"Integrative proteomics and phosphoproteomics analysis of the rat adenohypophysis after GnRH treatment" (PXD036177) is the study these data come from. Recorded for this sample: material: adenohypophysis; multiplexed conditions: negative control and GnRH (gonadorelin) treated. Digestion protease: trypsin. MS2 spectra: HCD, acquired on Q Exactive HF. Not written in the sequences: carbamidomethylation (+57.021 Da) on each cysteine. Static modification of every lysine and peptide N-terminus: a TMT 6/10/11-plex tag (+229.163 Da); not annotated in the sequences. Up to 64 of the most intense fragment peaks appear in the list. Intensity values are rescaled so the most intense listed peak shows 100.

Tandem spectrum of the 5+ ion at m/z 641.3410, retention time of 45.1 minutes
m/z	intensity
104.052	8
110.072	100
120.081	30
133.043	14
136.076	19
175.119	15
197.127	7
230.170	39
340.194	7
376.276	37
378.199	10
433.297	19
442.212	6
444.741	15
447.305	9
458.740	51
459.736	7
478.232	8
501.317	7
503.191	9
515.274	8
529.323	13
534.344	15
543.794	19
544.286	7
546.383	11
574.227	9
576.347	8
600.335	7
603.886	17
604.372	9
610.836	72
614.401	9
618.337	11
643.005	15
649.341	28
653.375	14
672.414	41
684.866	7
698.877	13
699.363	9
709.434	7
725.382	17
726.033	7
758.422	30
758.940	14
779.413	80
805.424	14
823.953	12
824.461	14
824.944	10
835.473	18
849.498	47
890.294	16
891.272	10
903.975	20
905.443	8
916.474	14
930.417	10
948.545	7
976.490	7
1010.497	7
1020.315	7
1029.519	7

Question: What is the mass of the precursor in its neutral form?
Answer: By the relation M = (m/z − 1.00728) × 5, M is 3201.669 Da.

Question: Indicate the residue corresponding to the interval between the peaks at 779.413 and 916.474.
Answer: The difference is 137.061, which corresponds to histidine (H), residue mass 137.059.

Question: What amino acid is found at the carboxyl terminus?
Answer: Arginine, R.

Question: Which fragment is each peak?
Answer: y1 = 175.12, y5 = 653.38, y7 = 849.50, y8^2 = 603.89, y9^2 = 672.41, y11^2 = 758.42, y12^2 = 823.95, y13^2 = 903.98, y17^3 = 725.38, b3 = 501.32, b5 = 779.41, b6 = 916.47, b6^2 = 458.74, b7^2 = 515.27, b8^2 = 543.79, b10^2 = 649.34, b11^2 = 698.88, b15^2 = 930.42, internal PV = 197.13, imm(M) = 104.05, imm(H) = 110.07, imm(F) = 120.08, imm(C(cam)) = 133.04, imm(Y) = 136.08, whole tag = 230.17, y12^2 13C = 824.46

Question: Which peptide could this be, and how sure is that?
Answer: VATYDHIGPNVCMGDHKPVFLAFR, probability 99%

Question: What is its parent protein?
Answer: Inositol polyphosphate-5-phosphatase A (Inpp5a, D3ZZX1), residues 370 to 393.